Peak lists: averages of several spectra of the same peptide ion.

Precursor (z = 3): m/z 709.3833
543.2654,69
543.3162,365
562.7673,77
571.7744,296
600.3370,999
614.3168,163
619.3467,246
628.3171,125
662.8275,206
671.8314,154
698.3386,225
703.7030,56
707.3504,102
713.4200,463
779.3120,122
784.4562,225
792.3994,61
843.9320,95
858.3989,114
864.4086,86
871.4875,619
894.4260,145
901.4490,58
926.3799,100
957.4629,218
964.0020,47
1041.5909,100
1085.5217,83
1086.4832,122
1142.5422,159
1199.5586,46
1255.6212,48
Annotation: y(5) at 543.3162, y(6) +G at 600.3370, y(7) +L at 713.4200, y(8) +A at 784.4562, y(9) +S at 871.4875, y(11) +GI at 1041.5909, b(8) at 858.3989, b(9) +V at 957.4629, b(10) +Q at 1085.5217, b(10)^2+ at 543.2654, b(11) +G at 1142.5422, b(11)^2+ at 571.7744, b(12) +I at 1255.6212, b(12)^2+ at 628.3171, b(13)^2+ +S at 671.8314, b(14)^2+ +A at 707.3504, b(16)^2+ +LG at 792.3994, b(11)-18^2+ at 562.7673, b(13)-18^2+ at 662.8275, b(14)-18^2+ at 698.3386, precursor-17^3+ at 703.7030
Best match: SLTQHYGAVQGISALGPSAIR
P(correct): 90%
Also possible: nothing close
Elemental formula: C93H152N28O29
Theoretical neutral mass: 2125.1280 Da
Matched intensity: 79%
Cleavages seen: 9 of 20
Stretches of unproven order: S1-A8, P17-R21

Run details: Sample species: Zea mays. The fragments were produced by CID.